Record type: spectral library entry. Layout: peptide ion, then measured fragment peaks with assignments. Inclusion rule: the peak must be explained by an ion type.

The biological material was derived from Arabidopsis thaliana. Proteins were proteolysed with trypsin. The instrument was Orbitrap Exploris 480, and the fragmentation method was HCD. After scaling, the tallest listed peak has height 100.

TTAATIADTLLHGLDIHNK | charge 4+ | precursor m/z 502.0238
129.103 | 45 y1-H2O
130.087 | 97 y1-NH3
175.109 | 88 a2
185.093 | 51 b2-H2O
203.104 | 50 b2
244.131 | 52 y2-NH3
261.157 | 57 y2
398.215 | 41 y3
401.205 | 36 int TIAD
428.215 | 59 b5-H2O
467.252 | 66 y8^2+
479.262 | 43 int LDIH
511.301 | 44 y4
523.792 | 56 y9^2+
580.332 | 32 y10^2+
630.857 | 48 y11^2+
688.374 | 47 y12^2+
723.892 | 100 y13^2+
796.431 | 75 y7
933.495 | 73 y8
Estimated confidence: 99%